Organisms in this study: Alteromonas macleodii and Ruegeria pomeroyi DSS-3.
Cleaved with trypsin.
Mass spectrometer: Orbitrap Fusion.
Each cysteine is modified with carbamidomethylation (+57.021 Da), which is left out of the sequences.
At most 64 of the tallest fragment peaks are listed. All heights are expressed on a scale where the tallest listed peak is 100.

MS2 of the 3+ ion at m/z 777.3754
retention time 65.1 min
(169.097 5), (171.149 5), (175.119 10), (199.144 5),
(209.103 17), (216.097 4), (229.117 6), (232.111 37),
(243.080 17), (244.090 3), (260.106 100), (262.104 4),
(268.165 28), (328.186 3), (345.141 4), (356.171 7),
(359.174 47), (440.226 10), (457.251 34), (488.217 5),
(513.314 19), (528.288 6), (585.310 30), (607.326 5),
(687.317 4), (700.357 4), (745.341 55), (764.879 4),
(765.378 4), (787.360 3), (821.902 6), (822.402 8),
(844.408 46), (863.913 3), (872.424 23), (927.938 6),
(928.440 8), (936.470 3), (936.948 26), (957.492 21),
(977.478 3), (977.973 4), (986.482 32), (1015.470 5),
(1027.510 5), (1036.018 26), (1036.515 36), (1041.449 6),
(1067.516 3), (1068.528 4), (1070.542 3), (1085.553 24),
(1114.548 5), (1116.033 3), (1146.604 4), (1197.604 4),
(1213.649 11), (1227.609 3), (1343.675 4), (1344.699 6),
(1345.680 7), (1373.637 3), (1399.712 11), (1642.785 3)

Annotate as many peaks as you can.
175.119 is y_1, 457.251 is y_4, 528.288 is y_5, 585.310 is y_6, 745.341 is y_7, 844.408 is y_8, 957.492 is y_9, 1085.553 is y_10, 1213.649 is y_11, 607.326 is y_11 2+, 1399.712 is y_13, 700.357 is y_13 2+, 764.879 is y_14 2+, 1642.785 is y_15, 821.902 is y_15 2+, 872.424 is y_16 2+, 936.948 is y_17 2+, 986.482 is y_18 2+, 1036.018 is y_19 2+, 1116.033 is y_20 2+, 260.106 is b_2, 359.174 is b_3, 1373.637 is b_12, 687.317 is b_12 2+, 1068.528 is y_10-NH3, 863.913 is y_16-NH3 2+, 927.938 is y_17-H2O 2+, 977.478 is y_18-H2O 2+, 977.973 is y_18-NH3 2+, 1027.510 is y_19-NH3 2+, 928.440 is b_17-H2O 2+, 232.111 is a_2, 169.097 is AP internal, 171.149 is VV-CO internal, 199.144 is VV internal, 216.097 is TN internal, 229.117 is VE internal, 244.090 is NE internal, 328.186 is VVE internal, 345.141 is ETN internal, 488.217 is CVVE internal, 765.378 is y_14 2+ isotope, 822.402 is y_15 2+ isotope, 1036.515 is y_19 2+ isotope

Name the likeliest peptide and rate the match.
VCVVETNEGEKQIVCGAPNAR (confidence 99%)

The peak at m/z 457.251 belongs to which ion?
Assignment for m/z 457.251: y_4, i.e. the last 4 residues (PNAR), charge 1+.